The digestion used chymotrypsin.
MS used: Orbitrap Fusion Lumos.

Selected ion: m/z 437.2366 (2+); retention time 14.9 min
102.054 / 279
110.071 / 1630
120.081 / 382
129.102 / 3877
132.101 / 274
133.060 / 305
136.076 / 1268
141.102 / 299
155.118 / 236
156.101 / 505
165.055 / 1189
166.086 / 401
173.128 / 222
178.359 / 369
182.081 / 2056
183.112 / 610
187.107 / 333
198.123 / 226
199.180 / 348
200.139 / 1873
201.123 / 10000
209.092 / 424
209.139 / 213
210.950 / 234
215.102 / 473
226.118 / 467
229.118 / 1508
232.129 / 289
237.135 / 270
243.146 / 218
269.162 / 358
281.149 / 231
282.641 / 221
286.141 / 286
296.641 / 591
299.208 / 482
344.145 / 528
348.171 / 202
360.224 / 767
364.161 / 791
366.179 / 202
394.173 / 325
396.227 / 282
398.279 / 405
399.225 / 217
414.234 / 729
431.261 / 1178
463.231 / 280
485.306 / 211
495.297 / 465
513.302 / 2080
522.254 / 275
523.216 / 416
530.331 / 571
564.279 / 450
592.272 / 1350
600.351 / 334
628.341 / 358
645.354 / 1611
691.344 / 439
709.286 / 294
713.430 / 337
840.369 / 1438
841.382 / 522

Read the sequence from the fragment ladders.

Converting the precursor at m/z 437.2366 (2+) to neutral mass gives 872.459 Da.

y series, read from the C-terminus, starting from water plus a proton (19.018):
y1 133.060: +114.042 = N
y2 232.129: +99.069 = V
y3 360.224: +128.095 = K
y4 431.261: +71.037 = A
y5 530.331: +99.070 = V
y6 645.354: +115.023 = D
Spacing between the final y ion and MH+: 228.11 = possibly D + L/I, or E + V, or M + P (order not shown)

b ladder from the N-terminus, baseline proton = 1.007:
b2 229.118: +228.111 = possibly D + L/I, or E + V, or M + P (order not shown)
b3 344.145: +115.027 = D

These steps get as far as [gap 228.111]DVAKVN, leaving the gaps open.

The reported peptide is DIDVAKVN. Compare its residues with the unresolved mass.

DI weighs 228.111, for the gap of 228.111.
The peptide's calculated mass is 872.460 Da.

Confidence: secure, 99%
Peak assignments:
ion	m/z
y1	133.060
internal AK	200.139
a2	201.123
y2-17	215.102
b2	229.118
y2	232.129
internal DVA	286.141
internal VAK	299.208
b3	344.145
y3	360.224
internal VAKV	398.279
internal IDVA	399.225
y4-17	414.234
y4	431.261
y5-17	513.302
y5	530.331
y6	645.354